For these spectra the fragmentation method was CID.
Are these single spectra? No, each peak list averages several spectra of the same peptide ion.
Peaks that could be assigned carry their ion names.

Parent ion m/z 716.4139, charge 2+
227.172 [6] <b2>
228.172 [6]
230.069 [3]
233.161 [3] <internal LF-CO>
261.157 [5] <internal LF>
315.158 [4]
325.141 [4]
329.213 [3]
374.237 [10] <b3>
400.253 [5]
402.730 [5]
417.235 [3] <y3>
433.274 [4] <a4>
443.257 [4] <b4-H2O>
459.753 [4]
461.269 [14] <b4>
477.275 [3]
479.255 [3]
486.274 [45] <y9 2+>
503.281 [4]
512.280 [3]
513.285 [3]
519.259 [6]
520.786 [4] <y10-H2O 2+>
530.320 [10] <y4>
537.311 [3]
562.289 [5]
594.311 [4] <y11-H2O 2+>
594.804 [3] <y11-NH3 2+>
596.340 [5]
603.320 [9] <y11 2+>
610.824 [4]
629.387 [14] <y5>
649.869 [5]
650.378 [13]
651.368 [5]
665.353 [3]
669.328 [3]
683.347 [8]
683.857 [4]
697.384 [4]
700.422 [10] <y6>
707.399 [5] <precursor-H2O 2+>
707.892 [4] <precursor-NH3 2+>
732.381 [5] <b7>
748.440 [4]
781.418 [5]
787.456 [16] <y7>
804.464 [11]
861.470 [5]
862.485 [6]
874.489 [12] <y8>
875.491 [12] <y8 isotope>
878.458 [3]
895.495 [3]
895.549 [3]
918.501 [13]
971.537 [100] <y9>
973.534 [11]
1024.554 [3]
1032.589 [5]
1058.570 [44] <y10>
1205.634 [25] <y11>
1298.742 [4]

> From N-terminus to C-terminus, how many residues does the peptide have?
Residues: 13.

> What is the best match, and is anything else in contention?
LLFSPSSAVLLER
Certainty: secure

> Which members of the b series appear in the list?
b2, b3, b4 and b7.